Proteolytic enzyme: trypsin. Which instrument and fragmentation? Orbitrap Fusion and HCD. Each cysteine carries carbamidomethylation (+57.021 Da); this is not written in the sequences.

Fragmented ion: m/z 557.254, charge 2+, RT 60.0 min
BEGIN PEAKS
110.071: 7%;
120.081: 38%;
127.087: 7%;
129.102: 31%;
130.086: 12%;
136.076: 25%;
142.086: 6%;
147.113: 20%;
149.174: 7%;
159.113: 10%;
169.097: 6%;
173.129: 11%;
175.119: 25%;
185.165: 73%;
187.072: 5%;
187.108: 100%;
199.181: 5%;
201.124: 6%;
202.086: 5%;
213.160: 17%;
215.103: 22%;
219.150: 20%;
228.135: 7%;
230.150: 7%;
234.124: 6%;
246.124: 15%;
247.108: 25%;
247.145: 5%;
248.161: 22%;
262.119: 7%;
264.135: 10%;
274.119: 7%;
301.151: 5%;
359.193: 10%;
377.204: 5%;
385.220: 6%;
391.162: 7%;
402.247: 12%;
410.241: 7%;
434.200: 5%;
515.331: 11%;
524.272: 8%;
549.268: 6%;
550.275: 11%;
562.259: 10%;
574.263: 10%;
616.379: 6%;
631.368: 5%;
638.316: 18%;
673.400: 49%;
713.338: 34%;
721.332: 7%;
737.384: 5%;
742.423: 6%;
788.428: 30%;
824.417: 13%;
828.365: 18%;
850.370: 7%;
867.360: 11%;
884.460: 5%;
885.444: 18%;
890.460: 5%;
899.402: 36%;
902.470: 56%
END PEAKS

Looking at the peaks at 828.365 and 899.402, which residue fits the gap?
They sit 71.037 apart, and that matches alanine (A) (residue mass 71.037).

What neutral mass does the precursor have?
1112.493 Da, the result of (m/z minus 1.00728) times 2.

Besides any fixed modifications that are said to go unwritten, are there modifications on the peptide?
No reportable modification.

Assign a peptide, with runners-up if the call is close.
DVADYNNFR
Estimated confidence: firm

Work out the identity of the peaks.
m/z 187.108: a2
m/z 120.081: immonium F
m/z 899.402: y7
m/z 713.338: y5
m/z 136.076: immonium Y
m/z 175.119: y1
m/z 215.103: b2
m/z 828.365: y6
m/z 550.275: y4

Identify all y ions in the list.
y1, y4, y5, y6 and y7.